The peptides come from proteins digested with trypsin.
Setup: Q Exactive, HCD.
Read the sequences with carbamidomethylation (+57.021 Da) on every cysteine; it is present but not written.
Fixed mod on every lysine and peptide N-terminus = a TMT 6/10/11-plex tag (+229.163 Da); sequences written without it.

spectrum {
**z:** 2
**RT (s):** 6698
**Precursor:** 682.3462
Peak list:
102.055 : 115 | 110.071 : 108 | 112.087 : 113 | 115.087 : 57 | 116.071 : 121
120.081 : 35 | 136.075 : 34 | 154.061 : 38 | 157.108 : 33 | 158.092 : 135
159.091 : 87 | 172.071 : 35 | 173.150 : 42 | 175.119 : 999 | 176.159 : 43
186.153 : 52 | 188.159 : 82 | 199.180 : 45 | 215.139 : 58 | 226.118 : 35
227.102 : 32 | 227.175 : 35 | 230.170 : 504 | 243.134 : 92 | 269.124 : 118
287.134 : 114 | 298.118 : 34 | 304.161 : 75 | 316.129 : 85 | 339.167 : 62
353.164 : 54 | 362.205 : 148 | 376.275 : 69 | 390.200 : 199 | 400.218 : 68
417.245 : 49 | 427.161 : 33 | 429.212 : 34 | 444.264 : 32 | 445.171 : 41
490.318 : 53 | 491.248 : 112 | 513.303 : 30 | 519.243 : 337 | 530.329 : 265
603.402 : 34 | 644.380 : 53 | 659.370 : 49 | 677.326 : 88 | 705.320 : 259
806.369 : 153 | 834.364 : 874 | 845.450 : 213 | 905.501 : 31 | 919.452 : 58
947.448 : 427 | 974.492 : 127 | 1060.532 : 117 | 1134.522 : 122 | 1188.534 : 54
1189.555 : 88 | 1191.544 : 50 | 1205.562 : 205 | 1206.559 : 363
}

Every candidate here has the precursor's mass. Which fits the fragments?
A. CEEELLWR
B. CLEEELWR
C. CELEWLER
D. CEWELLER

Option: D; peptide: CEWELLER.

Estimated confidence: near certain, 99%
Interpreted peaks:
immonium E	102.055
immonium R-NH3	112.087
y1-H2O	157.108
y1-NH3	158.092
immonium W	159.091
y1	175.119
int. LL-CO	199.180
int. EL-CO	215.139
int. LL	227.175
intact tag	230.170
int. EL	243.134
y2-NH3	287.134
int. EW-H2O	298.118
y2	304.161
int. EW	316.129
a1	362.205
b1	390.200
y3-NH3	400.218
y3	417.245
int. EWE-H2O	427.161
int. WEL	429.212
int. EWE	445.171
a2	491.248
y4-NH3	513.303
b2	519.243
y4	530.329
y5	659.370
a3	677.326
b3	705.320
a4	806.369
b4	834.364
y6	845.450
a5	919.452
b5	947.448
y7	974.492
b6	1060.532